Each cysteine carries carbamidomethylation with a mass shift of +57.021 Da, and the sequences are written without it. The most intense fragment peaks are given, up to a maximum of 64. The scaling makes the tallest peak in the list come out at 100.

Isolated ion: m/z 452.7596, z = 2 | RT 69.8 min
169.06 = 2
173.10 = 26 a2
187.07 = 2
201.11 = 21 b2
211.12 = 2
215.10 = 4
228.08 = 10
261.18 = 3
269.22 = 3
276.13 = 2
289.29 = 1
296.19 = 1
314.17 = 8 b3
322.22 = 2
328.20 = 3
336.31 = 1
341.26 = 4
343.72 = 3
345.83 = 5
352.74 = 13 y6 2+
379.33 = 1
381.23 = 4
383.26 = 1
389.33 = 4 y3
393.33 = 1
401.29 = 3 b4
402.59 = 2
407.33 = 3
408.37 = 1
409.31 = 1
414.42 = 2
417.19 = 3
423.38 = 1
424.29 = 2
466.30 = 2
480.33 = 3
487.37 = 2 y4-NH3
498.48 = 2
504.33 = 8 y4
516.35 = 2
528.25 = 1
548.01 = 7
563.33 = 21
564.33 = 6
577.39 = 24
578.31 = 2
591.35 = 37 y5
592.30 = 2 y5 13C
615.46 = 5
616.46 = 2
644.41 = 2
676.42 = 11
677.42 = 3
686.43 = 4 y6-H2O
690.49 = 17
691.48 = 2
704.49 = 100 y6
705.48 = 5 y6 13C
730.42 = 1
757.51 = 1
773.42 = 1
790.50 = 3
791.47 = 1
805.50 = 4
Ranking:
1. SILSDITR | high, 99%
Modified residues: none
Elemental formula: C38H69N11O14
Monoisotopic mass: 903.5025 Da
Error: +2.3 ppm
Matched intensity: 54%
Taxon: Mesomycoplasma hyopneumoniae
Order not shown by the fragments: S1-I2, I6-R8

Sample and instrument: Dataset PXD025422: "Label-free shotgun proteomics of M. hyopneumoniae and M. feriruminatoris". Species in the dataset: Mesomycoplasma hyopneumoniae 232 and Mycoplasma feriruminatoris. Sample details: strain: 232; material: cells; medium: Hayflick medium without glucose with 0.5% sodium pyruvate; time: 48 h growth. For digestion, trypsin was used. The instrument was LTQ Orbitrap Velos, and the fragmentation method was CID. Fragment tolerance: 0.5 m/z.